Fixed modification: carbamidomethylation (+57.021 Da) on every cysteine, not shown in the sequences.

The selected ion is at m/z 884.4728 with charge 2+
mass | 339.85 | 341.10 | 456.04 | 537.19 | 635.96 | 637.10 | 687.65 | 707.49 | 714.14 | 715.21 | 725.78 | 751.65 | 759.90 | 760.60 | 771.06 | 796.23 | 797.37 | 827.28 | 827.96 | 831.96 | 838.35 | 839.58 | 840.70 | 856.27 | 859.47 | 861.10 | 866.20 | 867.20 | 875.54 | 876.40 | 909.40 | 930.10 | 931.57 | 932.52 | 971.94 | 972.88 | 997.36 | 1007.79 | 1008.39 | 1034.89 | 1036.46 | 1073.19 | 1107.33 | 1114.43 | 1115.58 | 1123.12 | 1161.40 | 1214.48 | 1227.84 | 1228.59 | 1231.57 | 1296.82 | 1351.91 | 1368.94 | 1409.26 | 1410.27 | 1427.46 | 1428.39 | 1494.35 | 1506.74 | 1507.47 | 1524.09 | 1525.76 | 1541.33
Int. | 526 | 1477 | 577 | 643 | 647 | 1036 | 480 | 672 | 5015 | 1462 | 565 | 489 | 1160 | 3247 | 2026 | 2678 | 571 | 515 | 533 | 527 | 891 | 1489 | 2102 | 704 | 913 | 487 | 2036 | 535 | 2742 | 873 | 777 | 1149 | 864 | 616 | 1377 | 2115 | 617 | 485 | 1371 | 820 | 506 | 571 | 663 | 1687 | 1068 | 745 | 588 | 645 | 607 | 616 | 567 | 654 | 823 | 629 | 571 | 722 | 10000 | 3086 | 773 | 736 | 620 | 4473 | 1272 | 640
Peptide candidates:
- LNIPVCVLVDTNADPK (secure, 99%)
Modified residues: only the fixed ones; Elemental formula: C77H130N20O25S; Calculated monoisotopic mass: 1766.9237 Da; Precursor error: +4.2 ppm; Matched intensity: 46%; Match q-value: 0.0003; Organism: Akkermansia muciniphila; Order not shown by the fragments: P4-V5, C6-V7, D10-K16
Peaks accounted for: [(760.60, "y7"), (859.47, "y8"), (1231.57, "y11"), (1427.46, "y13"), (714.14, "y13++"), (771.06, "y14++"), (827.96, "y15++"), (341.10, "b3"), (537.19, "b5"), (796.23, "b7"), (909.40, "b8"), (1008.39, "b9"), (1214.48, "y11-NH3"), (1506.74, "b14-H2O"), (1507.47, "b14-NH3"), (875.54, "precursor-H2O++"), (797.37, "b7 isotope"), (1428.39, "y13 isotope")]

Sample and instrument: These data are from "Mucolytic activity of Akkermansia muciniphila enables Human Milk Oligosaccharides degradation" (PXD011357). Derived from Akkermansia muciniphila ATCC BAA-835. Cell pellets lysed in SDS/DTT buffer by sonication; 40 µg protein run on a Bis-Tris gel, each lane cut into 3 slices, in-gel trypsin digestion; nLC-MS/MS on LTQ-Orbitrap XL, MaxQuant label-free quantification. Cleaved with trypsin. Precursor fragmentation: CID. Fragment m/z values are accurate only to about 0.5.